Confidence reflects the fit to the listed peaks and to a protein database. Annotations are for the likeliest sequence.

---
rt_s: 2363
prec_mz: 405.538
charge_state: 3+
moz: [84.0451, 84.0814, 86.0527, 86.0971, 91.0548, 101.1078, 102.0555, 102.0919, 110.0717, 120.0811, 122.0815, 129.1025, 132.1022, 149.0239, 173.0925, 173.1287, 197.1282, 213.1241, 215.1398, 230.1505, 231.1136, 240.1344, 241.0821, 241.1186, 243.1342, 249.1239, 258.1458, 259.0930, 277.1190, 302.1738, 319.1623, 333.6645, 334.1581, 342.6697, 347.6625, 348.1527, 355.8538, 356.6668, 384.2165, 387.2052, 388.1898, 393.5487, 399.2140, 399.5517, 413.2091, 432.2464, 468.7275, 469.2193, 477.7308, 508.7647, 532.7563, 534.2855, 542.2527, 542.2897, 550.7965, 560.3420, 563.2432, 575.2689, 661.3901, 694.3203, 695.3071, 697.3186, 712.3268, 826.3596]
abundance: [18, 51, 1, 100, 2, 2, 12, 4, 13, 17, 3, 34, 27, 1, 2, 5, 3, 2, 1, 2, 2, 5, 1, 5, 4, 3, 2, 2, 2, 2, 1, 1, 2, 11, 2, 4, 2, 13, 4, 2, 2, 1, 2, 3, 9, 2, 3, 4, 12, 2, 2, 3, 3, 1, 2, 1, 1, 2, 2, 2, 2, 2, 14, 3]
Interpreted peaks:
132.1022  y1
258.1458  b2
575.2689  b5
712.3268  b6
356.6668  b6^2
413.2091  b7^2
477.7308  b8^2
542.2527  b9^2
243.1342  y2-H2O
240.1344  b2-H2O
241.1186  b2-NH3
694.3203  b6-H2O
695.3071  b6-NH3
347.6625  b6-H2O^2
348.1527  b6-NH3^2
468.7275  b8-H2O^2
469.2193  b8-NH3^2
101.1078  a1
230.1505  a2
241.0821  internal-EE-H2O
259.0930  internal-EE
84.0451  E-H2O immonium
84.0814  K-NH3 immonium
86.0971  L/I immonium
102.0555  E immonium
110.0717  H immonium
Putative peptide: KEETSHIEEL (99%)
Chemical formula: C51H83N13O21
Monoisotopic mass: 1213.5826 Da
Explained intensity: 69%
Cleavages seen: 6 of 9
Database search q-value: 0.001
Source protein: Protein zwilch homolog (ZWILCH, Q9H900)
Observed mass: 1213.592 Da
Residues whose order the peaks leave open: K1-E2, E3-S5

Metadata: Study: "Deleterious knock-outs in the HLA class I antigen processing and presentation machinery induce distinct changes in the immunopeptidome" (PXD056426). Sample species: Homo sapiens. Sample conditions: strain: HAP1; material: cultured cells; extract: HLA class I immunopeptides (W6/32 immunoprecipitation). Note that the peptides were measured with no protease digestion. Recorded with HCD fragmentation (instrument: Q Exactive HF).